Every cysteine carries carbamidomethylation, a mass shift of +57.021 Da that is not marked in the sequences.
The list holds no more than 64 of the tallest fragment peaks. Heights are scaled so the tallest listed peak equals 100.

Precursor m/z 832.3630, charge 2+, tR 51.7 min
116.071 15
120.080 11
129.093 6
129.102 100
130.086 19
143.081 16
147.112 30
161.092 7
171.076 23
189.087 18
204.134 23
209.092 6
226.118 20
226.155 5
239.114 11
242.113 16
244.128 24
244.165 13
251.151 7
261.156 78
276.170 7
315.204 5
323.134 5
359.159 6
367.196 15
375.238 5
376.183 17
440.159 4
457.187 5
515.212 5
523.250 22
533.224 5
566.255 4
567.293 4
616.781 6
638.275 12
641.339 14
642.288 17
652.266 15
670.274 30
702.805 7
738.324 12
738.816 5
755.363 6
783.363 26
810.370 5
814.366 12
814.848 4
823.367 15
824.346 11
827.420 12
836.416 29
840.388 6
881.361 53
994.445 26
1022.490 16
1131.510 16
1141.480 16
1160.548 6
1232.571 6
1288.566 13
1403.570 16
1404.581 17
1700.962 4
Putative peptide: STAGDTHLGGEDFDNK
Reliability: high
Modifications: none | Molecular formula: C68H102N20O29 | Monoisotopic mass: 1662.7122 Da | Share of listed intensity explained: 72% | Backbone bonds with an ion: 12 of 15 | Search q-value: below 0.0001 | Precursor neutral mass: 1662.711 Da | Residues the ladder does not order: S1-T2, G4-D5, G10-E11
Peak labels:
120.080 immonium F
129.102 y1-H2O
130.086 y1-NH3
147.112 y1
161.092 a2
171.076 b2-H2O
189.087 b2
239.114 int(TH)
242.113 b3-H2O
244.128 y2-NH3
251.151 int(HL)
261.156 y2
359.159 y3-NH3
376.183 y3
515.212 b6-H2O
523.250 y4
533.224 b6
566.255 y10++
616.781 y11++
638.275 y5
642.288 a7
652.266 b7-H2O
670.274 b7
702.805 y13++
738.324 y14++
755.363 a8
783.363 b8
823.367 parent-H2O++
824.346 y7
840.388 b9
881.361 y8
994.445 y9
1131.510 y10
1141.480 b12
1232.571 y11
1403.570 b14
1404.581 b14 13C
Probably co-isolated: FKVEHWPKEDYGK, 2+, precursor 831.92. Ions: y2 204.134, b2 276.170, y3 367.196, b3 375.238, b5 641.339, b6 827.420, y7 836.416, y8 1022.490

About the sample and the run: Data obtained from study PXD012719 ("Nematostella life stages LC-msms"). The sample was taken from Nematostella vectensis. Protein cleavage by trypsin. Fragmentation by HCD; spectra measured on Q Exactive.